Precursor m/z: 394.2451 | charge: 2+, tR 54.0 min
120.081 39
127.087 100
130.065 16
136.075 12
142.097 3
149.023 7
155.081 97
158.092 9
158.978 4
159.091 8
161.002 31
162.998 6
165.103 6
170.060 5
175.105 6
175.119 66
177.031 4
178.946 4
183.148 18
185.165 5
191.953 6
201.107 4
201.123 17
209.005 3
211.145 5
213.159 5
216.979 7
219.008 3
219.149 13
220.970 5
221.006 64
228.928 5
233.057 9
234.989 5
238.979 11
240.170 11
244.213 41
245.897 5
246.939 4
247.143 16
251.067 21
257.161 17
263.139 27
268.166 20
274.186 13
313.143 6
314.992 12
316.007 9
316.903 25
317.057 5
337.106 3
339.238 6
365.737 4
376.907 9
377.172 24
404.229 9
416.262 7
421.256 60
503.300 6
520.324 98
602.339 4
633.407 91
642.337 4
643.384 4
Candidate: GPLVFVR
P(correct): 99%
Calculated mass: 786.4752 Da
Cleavages seen: 6 of 6
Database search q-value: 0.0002
Observed mass: 786.476 Da
Order not shown by the fragments: none
Identified fragments: y1 (175.12), y2 (274.19), y3 (421.26), y4 (520.32), y5 (633.41), y6++ (365.74), b2 (155.08), b3 (268.17), y1-NH3 (158.09), y2-NH3 (257.16), y3-NH3 (404.23), y4-NH3 (503.30), a2 (127.09), a3 (240.17), int(PL-CO) (183.15), int(LV-CO) (185.17), int(PL) (211.15), int(LV) (213.16), int(VF-CO) (219.15), int(VF) (247.14), Imm-F (120.08)

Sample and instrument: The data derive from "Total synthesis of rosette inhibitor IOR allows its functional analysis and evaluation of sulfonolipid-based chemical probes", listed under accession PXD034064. The proteins were cleaved with trypsin.